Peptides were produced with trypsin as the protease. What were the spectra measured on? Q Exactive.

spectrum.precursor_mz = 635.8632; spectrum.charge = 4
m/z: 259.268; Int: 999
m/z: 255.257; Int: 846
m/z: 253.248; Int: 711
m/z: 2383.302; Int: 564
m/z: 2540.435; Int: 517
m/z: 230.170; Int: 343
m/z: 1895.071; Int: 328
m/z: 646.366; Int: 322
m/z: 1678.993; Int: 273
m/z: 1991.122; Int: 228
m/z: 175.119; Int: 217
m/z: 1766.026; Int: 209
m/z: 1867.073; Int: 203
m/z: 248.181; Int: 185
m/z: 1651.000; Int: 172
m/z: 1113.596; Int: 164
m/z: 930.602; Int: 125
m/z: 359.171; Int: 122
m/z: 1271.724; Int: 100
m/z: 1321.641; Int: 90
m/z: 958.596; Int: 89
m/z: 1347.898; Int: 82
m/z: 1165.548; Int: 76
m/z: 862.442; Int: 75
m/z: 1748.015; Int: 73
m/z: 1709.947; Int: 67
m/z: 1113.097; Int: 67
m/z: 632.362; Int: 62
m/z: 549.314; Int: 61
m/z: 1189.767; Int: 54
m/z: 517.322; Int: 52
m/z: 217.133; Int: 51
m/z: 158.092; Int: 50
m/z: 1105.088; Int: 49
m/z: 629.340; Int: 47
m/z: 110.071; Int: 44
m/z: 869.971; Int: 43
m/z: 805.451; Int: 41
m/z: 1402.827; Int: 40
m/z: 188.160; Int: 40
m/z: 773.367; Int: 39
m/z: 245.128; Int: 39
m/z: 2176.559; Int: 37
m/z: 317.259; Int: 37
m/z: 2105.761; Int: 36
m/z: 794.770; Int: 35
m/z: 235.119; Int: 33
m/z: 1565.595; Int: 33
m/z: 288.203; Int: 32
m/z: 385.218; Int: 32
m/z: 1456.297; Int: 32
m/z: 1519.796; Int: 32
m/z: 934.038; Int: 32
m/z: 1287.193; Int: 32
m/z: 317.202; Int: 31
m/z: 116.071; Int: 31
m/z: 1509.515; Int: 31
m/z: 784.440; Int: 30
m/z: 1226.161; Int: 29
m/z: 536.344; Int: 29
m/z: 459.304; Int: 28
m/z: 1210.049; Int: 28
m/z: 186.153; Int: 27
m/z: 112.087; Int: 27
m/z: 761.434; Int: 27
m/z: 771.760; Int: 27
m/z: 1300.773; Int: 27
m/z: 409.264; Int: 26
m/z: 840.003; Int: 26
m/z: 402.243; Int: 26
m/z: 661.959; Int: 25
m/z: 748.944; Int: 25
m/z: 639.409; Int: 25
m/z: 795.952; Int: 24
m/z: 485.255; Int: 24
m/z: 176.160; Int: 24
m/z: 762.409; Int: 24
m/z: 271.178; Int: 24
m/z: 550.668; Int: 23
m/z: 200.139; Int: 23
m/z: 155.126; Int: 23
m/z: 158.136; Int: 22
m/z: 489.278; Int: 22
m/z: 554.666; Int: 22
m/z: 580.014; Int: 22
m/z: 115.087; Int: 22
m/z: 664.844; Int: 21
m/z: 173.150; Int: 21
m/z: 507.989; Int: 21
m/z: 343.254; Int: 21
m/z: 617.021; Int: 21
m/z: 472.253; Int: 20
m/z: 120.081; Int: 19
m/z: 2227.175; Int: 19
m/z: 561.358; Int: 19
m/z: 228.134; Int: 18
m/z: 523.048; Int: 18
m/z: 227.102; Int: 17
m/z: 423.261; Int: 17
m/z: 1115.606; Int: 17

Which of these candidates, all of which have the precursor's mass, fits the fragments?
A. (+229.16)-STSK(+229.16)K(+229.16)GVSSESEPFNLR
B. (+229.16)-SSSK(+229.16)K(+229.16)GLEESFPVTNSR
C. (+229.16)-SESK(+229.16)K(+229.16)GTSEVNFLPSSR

Candidate A.

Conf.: 99%
Labelled peaks: 112.09 [immonium R-NH3] | 120.08 [immonium F] | 158.09 [y1-NH3] | 175.12 [y1] | 230.17 [intact tag] | 271.18 [y2-NH3] | 288.20 [y2] | 317.20 [b1] | 359.17 [int. PFN] | 385.22 [y3-NH3] | 402.24 [y3] | 423.26 [b4-NH3^2] | 459.30 [b7^3] | 472.25 [int. PFNL] | 517.32 [b9^3] | 549.31 [y4] | 629.34 [y5-NH3] | 632.36 [b12^3] | 646.37 [y5] | 840.00 [b10^2] | 862.44 [y7] | 1165.55 [y10] | 1321.64 [y12] | 1651.00 [a10] | 1678.99 [b10] | 1748.02 [b11-H2O] | 1766.03 [b11] | 1867.07 [a12] | 1895.07 [b12] | 2540.44 [precursor]